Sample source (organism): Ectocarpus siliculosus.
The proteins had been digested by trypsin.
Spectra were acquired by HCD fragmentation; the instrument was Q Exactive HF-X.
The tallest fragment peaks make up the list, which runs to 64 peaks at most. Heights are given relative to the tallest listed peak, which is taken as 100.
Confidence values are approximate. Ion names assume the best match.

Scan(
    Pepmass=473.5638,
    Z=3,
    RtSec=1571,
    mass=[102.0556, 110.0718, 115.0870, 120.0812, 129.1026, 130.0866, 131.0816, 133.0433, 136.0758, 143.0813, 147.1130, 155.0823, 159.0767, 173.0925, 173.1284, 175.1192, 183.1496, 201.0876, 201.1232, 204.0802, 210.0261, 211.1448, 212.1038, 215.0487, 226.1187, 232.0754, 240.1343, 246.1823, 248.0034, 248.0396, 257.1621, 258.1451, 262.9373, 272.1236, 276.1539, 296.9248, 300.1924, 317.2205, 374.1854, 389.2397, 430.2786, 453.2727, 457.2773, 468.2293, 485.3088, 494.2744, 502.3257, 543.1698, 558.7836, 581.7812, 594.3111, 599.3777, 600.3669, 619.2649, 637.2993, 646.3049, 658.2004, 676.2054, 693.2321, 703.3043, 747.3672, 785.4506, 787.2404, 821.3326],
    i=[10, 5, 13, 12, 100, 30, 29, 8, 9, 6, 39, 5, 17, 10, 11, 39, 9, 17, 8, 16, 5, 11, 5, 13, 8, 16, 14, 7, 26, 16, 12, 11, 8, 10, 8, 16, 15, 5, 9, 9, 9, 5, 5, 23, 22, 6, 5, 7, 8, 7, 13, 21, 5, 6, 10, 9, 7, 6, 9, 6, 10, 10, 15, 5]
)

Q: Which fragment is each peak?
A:
129.1026	y1-H2O
147.1130	y1
130.0866	y1-NH3
485.3088	y5
232.0754	b2
204.0802	a2
300.1924	y3-NH3
240.1343	internal PAA
594.3111	y12 2+
272.1236	internal AEA
785.4506	y8
102.0556	immonium E
133.0433	immonium C(cam)
558.7836	y11 2+
246.1823	y2
494.2744	y10 2+
317.2205	y3

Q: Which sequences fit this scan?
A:
- AC(+57.02)AEAMGKDPAAVK, 0.99

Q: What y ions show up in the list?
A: y1, y2, y3, y5, y8, y10, y11 and y12.

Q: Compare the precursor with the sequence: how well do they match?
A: The calculated m/z is 473.5637, so the error is +0.1 ppm.